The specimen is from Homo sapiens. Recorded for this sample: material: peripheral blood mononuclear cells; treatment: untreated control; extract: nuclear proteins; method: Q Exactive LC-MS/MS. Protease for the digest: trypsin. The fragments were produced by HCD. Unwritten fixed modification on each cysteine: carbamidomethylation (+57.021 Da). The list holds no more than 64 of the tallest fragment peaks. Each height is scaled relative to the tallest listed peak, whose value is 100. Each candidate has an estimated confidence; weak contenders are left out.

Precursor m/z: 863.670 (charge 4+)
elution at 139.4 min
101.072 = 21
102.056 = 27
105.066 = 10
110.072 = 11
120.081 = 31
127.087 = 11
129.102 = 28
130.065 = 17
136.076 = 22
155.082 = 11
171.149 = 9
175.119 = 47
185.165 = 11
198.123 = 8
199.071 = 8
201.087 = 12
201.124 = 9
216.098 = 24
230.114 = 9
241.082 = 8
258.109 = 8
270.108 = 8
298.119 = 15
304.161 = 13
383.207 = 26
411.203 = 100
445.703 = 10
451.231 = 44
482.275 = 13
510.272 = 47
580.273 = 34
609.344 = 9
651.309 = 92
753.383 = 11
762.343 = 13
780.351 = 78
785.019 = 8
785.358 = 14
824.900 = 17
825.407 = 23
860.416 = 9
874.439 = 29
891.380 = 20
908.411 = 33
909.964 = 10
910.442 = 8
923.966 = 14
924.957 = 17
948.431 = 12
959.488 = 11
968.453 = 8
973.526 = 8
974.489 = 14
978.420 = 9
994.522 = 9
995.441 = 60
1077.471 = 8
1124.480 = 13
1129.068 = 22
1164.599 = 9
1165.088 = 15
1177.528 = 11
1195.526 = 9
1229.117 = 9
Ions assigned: 175.119 y1 +R, 304.161 y2 +E, 451.231 y3 +F, 580.273 y4 +E, 651.309 y5 +A, 780.351 y6 +E, 908.411 y7 +Q, 995.441 y8 +S, 1124.480 y9 +E, 1195.526 y10 +A, 298.119 b2 +(-17.03)-QW, 411.203 b3 +I, 510.272 b4 +V, 609.344 b5 +V, 994.522 b18++, 1129.068 b21++ +PGD, 1164.599 b22++ +A, 1229.117 b23++ +E, 762.343 y6-H2O, 891.380 y7-NH3, 445.703 y7-H2O++, 978.420 y8-NH3, 383.207 a3, 482.275 a4, 127.087 int. GP-CO, 155.082 int. GP, 201.087 int. EA, 201.124 int. VT, 216.098 int. SQ, 230.114 int. TQ, 258.109 int. QE, 270.108 int. PGD, 101.072 imm(Q), 102.056 imm(E), 110.072 imm(H), 120.081 imm(F)
Best hit: (-17.03)-QWIVVTTQKLEAHRGEAGPGDAESQEAEFER, almost certain
Elemental formula: C149H227N43O52 | Monoisotopic mass: 3450.6440 Da | Cleavages seen: 15 of 30 | Source protein: Nesprin-3 (SYNE3, Q6ZMZ3) | Taxon: Homo sapiens | Neutral mass: 3450.651 Da